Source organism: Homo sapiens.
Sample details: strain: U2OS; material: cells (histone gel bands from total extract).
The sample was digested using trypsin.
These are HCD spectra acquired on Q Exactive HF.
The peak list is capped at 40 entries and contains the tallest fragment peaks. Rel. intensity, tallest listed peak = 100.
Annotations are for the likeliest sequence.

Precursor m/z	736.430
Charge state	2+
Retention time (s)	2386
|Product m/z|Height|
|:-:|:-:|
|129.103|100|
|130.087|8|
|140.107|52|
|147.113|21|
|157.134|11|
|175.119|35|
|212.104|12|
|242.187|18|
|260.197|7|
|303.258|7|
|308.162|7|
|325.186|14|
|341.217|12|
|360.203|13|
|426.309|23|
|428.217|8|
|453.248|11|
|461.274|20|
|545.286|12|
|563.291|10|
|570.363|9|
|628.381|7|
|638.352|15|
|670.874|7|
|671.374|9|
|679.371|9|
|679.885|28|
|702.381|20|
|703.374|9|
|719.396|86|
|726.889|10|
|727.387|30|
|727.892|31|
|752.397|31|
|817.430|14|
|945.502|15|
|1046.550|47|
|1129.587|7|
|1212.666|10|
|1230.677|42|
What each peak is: 129.103 y1-H2O, 130.087 y1-NH3, 147.113 y1, 242.187 b2, 260.197 y2, 426.309 b3, 461.274 y4, 671.374 y11-NH3^2, 679.885 y11^2, 945.502 y8, 1046.550 y9, 1212.666 b10, 1230.677 y10
Peptide matches: {"IKK(prop)TQDQISNIK": "90%"}
Modifications: propionylation on K3 | Molecular formula: C64H114N18O21 | Calculated mass: 1470.8406 Da | Bond coverage: 7 of 11 | Protein match: LIM and SH3 domain protein 1 (LASP1, Q14847) | Location: 110-121 | Stretches of unproven order: Q5-I8, S9-N10